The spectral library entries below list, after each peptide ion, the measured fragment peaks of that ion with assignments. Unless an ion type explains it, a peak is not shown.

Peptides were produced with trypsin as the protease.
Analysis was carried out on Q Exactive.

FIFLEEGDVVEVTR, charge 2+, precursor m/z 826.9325
102.055:42 [imm E]
120.081:703 [imm F]
173.129:54 [int(VT-28)]
175.119:136 [y1]
183.113:24 [int(VT-18)]
199.145:24 [int(VV)]
201.123:54 [int(VT)]
215.140:47 [int(LE-28)]
233.165:999 [a2]
243.135:66 [int(LE)]
259.140:34 [y2-17]
261.160:870 [b2]
276.167:61 [y2]
375.238:82 [y3]
390.203:123 [int(FLE)]
408.229:300 [b3]
504.278:108 [y4]
603.347:125 [y5]
702.417:215 [y6]
817.443:92 [y7]
874.463:389 [y8]
985.500:50 [y9-18]
1003.507:425 [y9]
1114.540:105 [y10-18]
1132.550:568 [y10]
1245.635:328 [y11]
1392.702:303 [y12]
Match confidence: 99%

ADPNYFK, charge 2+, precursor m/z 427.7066
120.081:623 [imm F]
129.103:523 [y1-18]
130.087:234 [y1-17]
136.076:153 [imm Y]
147.113:383 [y1]
159.077:810 [a2]
184.109:102 [int(PN-28)]
187.072:540 [b2]
212.103:999 [int(PN)]
250.120:102 [int(NY-28)]
276.171:60 [y2-18]
278.114:151 [int(NY)]
294.182:357 [y2]
326.162:163 [y5-17^2]
334.674:768 [y5^2]
375.167:823 [int(PNY)]
425.182:99 [int(NYF)]
457.245:374 [y3]
522.234:113 [int(PNYF)]
554.260:168 [y4-17]
571.288:522 [y4]
651.321:49 [y5-17]
668.341:804 [y5]
Match confidence: 99%

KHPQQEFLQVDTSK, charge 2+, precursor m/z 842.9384
101.071:107 [imm Q]
110.072:559 [imm H]
129.103:583 [y1-18]
130.086:75 [y1-17]
147.113:219 [y1]
234.146:162 [y2]
248.150:128 [b2-18]
266.161:621 [b2]
335.193:236 [y3]
354.177:135 [int(PQQ)]
450.219:233 [y4]
483.220:133 [int(PQQE)]
549.290:157 [y5]
630.290:86 [int(PQQEF)]
677.353:149 [y6]
701.840:89 [y12-17^2]
710.359:356 [y12^2]
769.887:232 [b13^2]
770.385:269 [y13-17^2]
778.895:273 [y13^2]
790.436:148 [y7]
834.415:88 [prec-17^2]
937.502:159 [y8]
1066.534:82 [y9]
1194.607:155 [y10]
1401.681:89 [y12-18]
1402.682:92 [y12-17]
1419.711:999 [y12]
Match confidence: 99%

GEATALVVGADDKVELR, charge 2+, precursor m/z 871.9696
173.092:89 [int(AT)]
175.119:270 [y1]
185.129:107 [int(AL)]
187.072:155 [b2]
258.108:256 [b3]
284.197:112 [int(ALV)]
288.203:176 [y2]
341.146:175 [b4-18]
343.198:196 [int(DKV)]
359.157:115 [b4]
412.184:189 [b5-18]
430.193:196 [b5]
515.285:80 [a6]
525.268:171 [b6-18]
543.280:230 [b6]
624.336:106 [b7-18]
642.350:138 [b7]
644.410:193 [y5]
759.442:148 [y6]
874.457:91 [y7]
945.501:172 [y8]
1002.522:978 [y9]
1101.592:999 [y10]
1200.661:597 [y11]
1313.744:315 [y12]
1384.788:114 [y13]
Match confidence: 99%

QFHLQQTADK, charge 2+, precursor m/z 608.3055
101.071:618 [a1]
110.072:999 [imm H]
120.081:330 [imm F]
129.102:777 [y1-18]
130.086:368 [y1-17]
147.113:592 [y1]
159.077:251 [int(AD-28)]
187.071:339 [int(AD)]
242.151:128 [int(LQ)]
248.139:181 [a2]
251.150:195 [int(HL)]
258.124:125 [b2-18]
262.140:295 [y2]
315.167:631 [y3-18]
395.182:180 [b3-18]
396.168:355 [b3-17]
413.193:157 [b3]
434.224:143 [y4]
470.748:353 [y8^2]
509.256:144 [b4-17]
599.309:273 [prec-18^2]
599.801:360 [prec-17^2]
637.315:148 [b5-17]
673.320:164 [y6-17]
690.340:235 [y6]
803.424:311 [y7]
940.489:247 [y8]
Match confidence: 90%

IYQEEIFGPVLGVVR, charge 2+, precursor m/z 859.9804
101.072:195 [imm Q]
102.055:38 [imm E]
120.081:137 [imm F]
136.076:287 [imm Y]
175.119:160 [y1]
185.165:40 [int(VL-28)]
197.128:50 [int(PV)]
213.160:29 [int(VL)]
215.139:41 [int(EI-28)]
230.114:50 [int(QE-28)]
240.098:48 [int(QE-18)]
243.133:47 [int(EI)]
249.160:245 [a2]
258.109:183 [int(QE)]
274.188:41 [y2]
277.155:134 [b2]
292.130:192 [int(YQ)]
354.168:39 [int(EEI-18)]
369.138:60 [int(QEE-18)]
372.177:77 [int(EEI)]
387.152:180 [int(QEE)]
405.214:145 [b3]
421.172:90 [int(YQE)]
430.277:113 [y4]
500.238:65 [int(QEEI)]
534.259:71 [b4]
543.364:76 [y5]
550.214:110 [int(YQEE)]
635.305:48 [a5]
645.292:31 [b5-18]
646.278:33 [b5-17]
663.298:128 [b5]
712.903:75 [y13-18^2]
739.483:295 [y7]
776.379:28 [b6]
796.505:813 [y8]
943.574:999 [y9]
1056.658:377 [y10]
1185.702:278 [y11]
1314.744:295 [y12]
1425.776:47 [y13-17]
1442.791:62 [y13]
Match confidence: 99%